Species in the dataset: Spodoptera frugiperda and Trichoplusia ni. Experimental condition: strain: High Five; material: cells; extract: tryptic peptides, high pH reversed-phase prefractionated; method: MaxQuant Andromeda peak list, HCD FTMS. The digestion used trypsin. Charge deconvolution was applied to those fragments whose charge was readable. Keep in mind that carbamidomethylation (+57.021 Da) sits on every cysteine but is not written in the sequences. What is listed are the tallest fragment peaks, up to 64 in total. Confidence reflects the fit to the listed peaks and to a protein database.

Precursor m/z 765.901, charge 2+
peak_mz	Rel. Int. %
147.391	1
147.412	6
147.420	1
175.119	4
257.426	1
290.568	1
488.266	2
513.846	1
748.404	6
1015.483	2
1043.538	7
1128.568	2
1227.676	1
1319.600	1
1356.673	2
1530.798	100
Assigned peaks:
1530.798 → prec
1043.538 → y9
175.119 → y1
1015.483 → b9
1128.568 → b10
488.266 → b4
1356.673 → b12
Sequence: LSMRPTAEELVER 90%
Molecular formula: C64H111N19O22S
Theoretical neutral mass: 1529.7872 Da
Explained intensity: 85%
Backbone bonds with an ion: 4 of 12
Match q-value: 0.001
Precursor neutral mass: 1529.787 Da
Order taken from the database: L1-R4, P5-E9, V11-E12